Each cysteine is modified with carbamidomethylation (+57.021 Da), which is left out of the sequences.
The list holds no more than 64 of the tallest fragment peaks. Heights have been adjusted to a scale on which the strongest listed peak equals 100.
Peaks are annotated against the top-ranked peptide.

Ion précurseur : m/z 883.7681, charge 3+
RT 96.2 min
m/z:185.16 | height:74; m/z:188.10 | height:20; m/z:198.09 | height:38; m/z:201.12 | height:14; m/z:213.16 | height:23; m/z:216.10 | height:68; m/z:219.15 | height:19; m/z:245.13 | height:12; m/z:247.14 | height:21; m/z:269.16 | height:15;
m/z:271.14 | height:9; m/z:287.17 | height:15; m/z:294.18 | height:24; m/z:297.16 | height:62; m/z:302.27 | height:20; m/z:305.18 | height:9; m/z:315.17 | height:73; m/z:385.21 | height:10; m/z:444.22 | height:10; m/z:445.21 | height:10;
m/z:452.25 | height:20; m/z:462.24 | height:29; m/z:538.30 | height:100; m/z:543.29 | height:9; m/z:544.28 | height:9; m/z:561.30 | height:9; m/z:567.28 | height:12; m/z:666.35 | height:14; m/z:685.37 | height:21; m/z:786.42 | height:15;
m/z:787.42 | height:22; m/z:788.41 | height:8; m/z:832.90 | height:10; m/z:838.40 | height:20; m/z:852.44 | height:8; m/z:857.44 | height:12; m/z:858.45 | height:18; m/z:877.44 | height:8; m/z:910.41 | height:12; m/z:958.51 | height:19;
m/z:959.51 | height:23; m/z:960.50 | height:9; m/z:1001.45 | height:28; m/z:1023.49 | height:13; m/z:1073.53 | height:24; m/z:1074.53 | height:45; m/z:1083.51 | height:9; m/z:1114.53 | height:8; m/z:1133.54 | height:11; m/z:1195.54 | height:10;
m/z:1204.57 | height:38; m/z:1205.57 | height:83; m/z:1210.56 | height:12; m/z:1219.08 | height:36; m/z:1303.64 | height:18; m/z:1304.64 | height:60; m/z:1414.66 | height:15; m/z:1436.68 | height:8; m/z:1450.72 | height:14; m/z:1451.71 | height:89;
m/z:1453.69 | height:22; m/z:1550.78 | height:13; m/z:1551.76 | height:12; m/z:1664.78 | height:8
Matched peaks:
305.18 → y3+
452.25 → y4+
567.28 → y5+
666.35 → y6+
838.40 → y8+
1001.45 → y9+
1114.53 → y10+
1414.66 → y13+
1664.78 → y15+
832.90 → y15++
1083.51 → y19++
1219.08 → y22++
213.16 → b2+
385.21 → b4+
287.17 → y3-H2O+
1210.56 → y22-NH3++
185.16 → a2+
ID: VIGDVDCILHLGDQIYGDVDFGTK (99%)
Modified residues: only the fixed ones; Chemical formula: C117H181N29O39S; Precursor error: +1.2 ppm; Share of listed intensity explained: 21%; Bonds covered: 12 of 23; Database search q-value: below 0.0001; Protein match: PhoD-like phosphatase metallophosphatase domain-containing protein (Esi_0166_0065, D7FMC9); Residues: 87-110; Measured neutral mass: 2648.282 Da; Order not fixed by the main ion series: V1-I2, G3-D4, D6-L9, H10-L11, G12-Q14, G17-D18, G22-K24
Probable second peptide in the scan: NTVFVMDTATFPFFK [z=2] - b2+ 216.10, y2+ 294.18, b3+ 315.17, b4+ 462.24, y4+ 538.30, y5+ 685.37, y6+ 786.42, y8+ 958.51, y9+ 1073.53, y10+ 1204.57, y11+ 1303.64, y12+ 1450.72

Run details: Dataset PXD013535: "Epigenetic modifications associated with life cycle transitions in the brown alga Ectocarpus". Species sampled: Ectocarpus siliculosus. Sample conditions: strain: Ec32; material: histones from isolated nuclei; extract: acid-extracted histones, SDS-PAGE gel band, protease digest. enzyme=trypsin. Spectra were recorded on Q Exactive HF-X using HCD fragmentation.